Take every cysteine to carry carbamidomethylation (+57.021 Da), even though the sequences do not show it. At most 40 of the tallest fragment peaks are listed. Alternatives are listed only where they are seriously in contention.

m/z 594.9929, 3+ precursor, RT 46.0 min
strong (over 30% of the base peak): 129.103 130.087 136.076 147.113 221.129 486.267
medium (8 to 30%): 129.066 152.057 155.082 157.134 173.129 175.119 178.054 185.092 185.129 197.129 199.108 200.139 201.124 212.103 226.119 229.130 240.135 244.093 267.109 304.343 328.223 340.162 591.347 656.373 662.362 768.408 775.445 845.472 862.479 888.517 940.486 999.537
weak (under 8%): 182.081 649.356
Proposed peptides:
- YRLTQISHQGIPGGQK: 0.90
Mods: none | Elemental formula: C78H127N25O23 | Calculated monoisotopic mass: 1781.9537 Da | Precursor error: +1.8 ppm | Bond coverage: 7 of 15 | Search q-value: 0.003
Explained peaks: 129.103: y1-H2O | 130.087: y1-NH3 | 136.076: Y immonium | 147.113: y1 | 212.103: PGG internal | 340.162: PGGQ internal | 486.267: y5 | 649.356: b11 2+ | 656.373: y7 | 662.362: b5 | 775.445: b6 | 862.479: b7 | 999.537: b8

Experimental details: Protein digestion was performed with trypsin. For these measurements the instrument was Q Exactive.